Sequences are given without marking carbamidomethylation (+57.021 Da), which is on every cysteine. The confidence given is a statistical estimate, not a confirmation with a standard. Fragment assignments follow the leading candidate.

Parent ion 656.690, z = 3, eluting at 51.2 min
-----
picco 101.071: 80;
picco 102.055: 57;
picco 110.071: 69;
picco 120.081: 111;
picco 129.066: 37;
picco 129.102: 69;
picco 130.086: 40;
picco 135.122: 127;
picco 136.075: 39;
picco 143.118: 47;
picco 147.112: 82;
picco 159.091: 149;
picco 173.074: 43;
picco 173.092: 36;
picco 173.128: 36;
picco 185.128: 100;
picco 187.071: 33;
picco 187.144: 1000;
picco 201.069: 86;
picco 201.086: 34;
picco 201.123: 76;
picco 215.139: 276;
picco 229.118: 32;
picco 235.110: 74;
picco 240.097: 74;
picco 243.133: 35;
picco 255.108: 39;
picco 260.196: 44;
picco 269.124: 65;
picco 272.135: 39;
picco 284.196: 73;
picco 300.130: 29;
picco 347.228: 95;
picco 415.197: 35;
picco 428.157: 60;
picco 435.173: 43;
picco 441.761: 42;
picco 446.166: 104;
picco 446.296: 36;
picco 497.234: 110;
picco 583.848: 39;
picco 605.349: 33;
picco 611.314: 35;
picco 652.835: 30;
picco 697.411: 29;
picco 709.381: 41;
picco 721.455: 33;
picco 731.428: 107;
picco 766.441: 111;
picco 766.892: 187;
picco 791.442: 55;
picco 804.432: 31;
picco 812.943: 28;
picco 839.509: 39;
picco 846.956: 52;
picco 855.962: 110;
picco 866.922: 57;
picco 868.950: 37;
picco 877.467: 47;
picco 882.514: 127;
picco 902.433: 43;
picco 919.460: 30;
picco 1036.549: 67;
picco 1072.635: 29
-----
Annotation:
187.144  a2
215.139  b2
731.428  y7
347.228  y3
147.112  y1
129.102  y1-H2O
110.071  H immonium
102.055  E immonium
877.467  y17^2
260.196  y2
130.086  y1-NH3
868.950  y17-NH3^2
446.296  y4
605.349  y11^2
804.432  y16-NH3^2
1072.635  y10
812.943  y16^2
Peptide: TLEGMGAVHALR(cit)GEVVSIK (confidence 0.80); else none of these (confidence 0.20)
Measured neutral mass: 1967.048 Da

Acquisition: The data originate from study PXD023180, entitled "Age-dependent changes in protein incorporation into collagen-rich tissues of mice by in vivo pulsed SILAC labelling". Species sampled: Mus musculus. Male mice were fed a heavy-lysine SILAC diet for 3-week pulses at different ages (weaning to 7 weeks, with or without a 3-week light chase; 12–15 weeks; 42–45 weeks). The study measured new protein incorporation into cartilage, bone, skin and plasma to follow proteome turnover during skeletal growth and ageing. Sample details: treatment: pulsed SILAC heavy lysine diet. Peptides were produced with trypsin as the protease. These are HCD spectra.